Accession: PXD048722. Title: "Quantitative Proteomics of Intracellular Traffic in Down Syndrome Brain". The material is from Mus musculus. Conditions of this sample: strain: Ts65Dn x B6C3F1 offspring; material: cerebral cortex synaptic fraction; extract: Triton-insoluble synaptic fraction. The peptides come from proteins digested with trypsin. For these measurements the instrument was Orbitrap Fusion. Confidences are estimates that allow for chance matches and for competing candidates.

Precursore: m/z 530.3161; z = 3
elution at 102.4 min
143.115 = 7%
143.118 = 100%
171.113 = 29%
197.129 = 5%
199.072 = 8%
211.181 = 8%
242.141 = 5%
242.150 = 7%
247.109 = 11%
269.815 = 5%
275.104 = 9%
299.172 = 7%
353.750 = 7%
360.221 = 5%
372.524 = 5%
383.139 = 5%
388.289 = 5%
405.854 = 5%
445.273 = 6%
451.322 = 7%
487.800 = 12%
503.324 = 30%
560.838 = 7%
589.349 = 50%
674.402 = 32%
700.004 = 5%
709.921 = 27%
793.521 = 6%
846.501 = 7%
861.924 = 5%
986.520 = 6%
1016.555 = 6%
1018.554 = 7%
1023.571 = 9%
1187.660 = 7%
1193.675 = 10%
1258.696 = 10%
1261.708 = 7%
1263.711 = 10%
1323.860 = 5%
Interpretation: GIAGLGDVAEVRK[TMTpro]
Estimated probability: 99%
Competing matches: n/a
PTMs: a TMTpro tag on K13 | Intensity explained: 61% | Bond coverage: 8 of 12 | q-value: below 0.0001 | Neutral mass: 1587.926 Da
Ion assignments:
a2 143.118
b2 171.113
b3 242.150
b4 299.172
y3^2 353.750
y5-NH3^2 445.273
y1 451.322
y6^2 503.324
y7^2 560.838
y8^2 589.349
y10^2 674.402
y11^2 709.921